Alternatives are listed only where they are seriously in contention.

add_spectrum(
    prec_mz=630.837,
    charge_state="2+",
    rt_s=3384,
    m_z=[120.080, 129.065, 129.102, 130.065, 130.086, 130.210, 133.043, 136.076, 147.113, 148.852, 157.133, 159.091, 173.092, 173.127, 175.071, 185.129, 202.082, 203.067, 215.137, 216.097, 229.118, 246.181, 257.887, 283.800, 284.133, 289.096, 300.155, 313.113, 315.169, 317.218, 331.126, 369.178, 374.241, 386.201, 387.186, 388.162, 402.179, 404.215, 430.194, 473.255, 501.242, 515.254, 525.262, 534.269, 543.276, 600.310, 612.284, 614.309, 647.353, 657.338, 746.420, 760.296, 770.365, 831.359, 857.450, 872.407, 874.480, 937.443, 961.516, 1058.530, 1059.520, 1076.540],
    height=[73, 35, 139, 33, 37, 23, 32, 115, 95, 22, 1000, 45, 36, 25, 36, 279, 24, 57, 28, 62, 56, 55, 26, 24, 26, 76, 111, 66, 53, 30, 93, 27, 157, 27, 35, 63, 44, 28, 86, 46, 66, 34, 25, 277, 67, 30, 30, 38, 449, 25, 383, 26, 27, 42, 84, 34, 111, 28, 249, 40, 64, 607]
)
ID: AIDSQVLC[+57.0215]GAVK, confident, 99%
Modified residues: carbamidomethylation on C8; Elemental formula: C53H93N15O18S; Explained intensity: 82%; Cleavages seen: 10 of 11; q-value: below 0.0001; From protein: Complement C3 (C3, P01024); Taxon: Homo sapiens; Peptide ends: one end was not made by the enzyme; Order not shown by the fragments: A1-I2
Fragment matches:
a2	157.133
y10	1076.540
y6	647.353
y7	746.420
b2	185.129
y5	534.269
y9	961.516
y4	374.241
y1-H2O	129.102
b3	300.155
y8	874.480
y1	147.113
DSQ internal	331.126
DSQV internal	430.194
y8-NH3	857.450
C[+57.0215]GA internal	289.096
DSQ-H2O internal	313.113
y10-NH3	1059.520
C[+57.0215]GAV internal	388.162
SQ internal	216.097
DS internal	203.067
ID internal	229.118
y2	246.181
LC[+57.0215]GA internal	402.179
y10-H2O	1058.530
b6	614.309
y1-NH3	130.086
DS-CO internal	175.071
b4	387.186
GA internal	129.065
Imm-C(cam)	133.043
y3	317.218
b4-H2O	369.178

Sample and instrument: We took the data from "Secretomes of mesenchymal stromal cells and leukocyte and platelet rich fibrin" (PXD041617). Source species: Homo sapiens. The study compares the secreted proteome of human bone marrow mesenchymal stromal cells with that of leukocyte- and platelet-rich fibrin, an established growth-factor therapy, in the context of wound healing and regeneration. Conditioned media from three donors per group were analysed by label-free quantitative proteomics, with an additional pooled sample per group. The sample: material: L-PRF conditioned medium; extract: conditioned medium, 3 kDa ultrafiltration. The digesting enzyme was trypsin. Acquisition details: instrument LTQ Orbitrap Elite, fragmentation HCD.